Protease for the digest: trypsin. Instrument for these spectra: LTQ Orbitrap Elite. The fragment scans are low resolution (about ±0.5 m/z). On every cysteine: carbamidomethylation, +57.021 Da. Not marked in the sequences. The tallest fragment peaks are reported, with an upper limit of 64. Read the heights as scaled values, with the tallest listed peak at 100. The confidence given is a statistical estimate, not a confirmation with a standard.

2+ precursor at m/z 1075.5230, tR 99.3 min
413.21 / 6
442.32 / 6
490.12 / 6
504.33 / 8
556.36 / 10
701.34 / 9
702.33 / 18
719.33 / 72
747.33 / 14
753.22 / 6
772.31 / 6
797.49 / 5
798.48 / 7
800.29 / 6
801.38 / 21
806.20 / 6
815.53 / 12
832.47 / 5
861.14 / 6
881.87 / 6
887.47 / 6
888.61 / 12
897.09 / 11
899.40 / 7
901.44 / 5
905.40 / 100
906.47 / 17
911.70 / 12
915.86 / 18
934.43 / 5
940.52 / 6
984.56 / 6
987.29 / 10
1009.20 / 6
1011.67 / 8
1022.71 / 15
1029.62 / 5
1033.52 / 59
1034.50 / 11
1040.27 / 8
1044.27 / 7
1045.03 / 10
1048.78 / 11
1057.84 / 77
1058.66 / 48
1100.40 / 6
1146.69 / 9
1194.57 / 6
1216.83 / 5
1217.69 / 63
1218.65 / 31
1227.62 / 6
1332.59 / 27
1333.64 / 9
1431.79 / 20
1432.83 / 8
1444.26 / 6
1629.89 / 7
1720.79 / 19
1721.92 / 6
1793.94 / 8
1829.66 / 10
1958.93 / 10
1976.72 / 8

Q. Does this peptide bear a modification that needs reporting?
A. No reportable modification.

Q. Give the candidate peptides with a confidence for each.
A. QSLTCEVDALKGTNESLER
Posterior probability: 99%
Also possible: -

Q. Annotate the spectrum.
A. 413.21 (b4-NH3) | 504.33 (y4) | 701.34 (b6-H2O) | 702.33 (b6-NH3 or b13++) | 719.33 (b6) | 747.33 (y6) | 800.29 (b7-H2O) | 801.38 (b7-NH3) | 861.14 (y15++) | 887.47 (y8-H2O) | 905.40 (y8) | 906.47 (y8 isotope) | 911.70 (y16++) | 1011.67 (y18++) | 1033.52 (y9) | 1034.50 (y9 isotope) | 1100.40 (b10-NH3) | 1146.69 (y10) | 1217.69 (y11) | 1218.65 (y11 isotope) | 1227.62 (b11-H2O) | 1332.59 (y12) | 1333.64 (y12 isotope) | 1431.79 (y13) | 1432.83 (y13 isotope) | 1720.79 (y15) | 1721.92 (y15 isotope) | 1958.93 (b18-NH3)

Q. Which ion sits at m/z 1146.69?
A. At m/z 1146.69: y10, corresponding to the last 10 residues (LKGTNESLER), charge 1+.

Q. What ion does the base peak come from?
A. The peak at m/z 905.40 is assigned to y8, which represents the last 8 residues (GTNESLER), charge 1+.

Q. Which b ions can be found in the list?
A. b6.

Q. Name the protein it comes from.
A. Vimentin (VIM, A0A8C0N8E3), residues 324 to 342 (other genes whose proteins hold it: 4).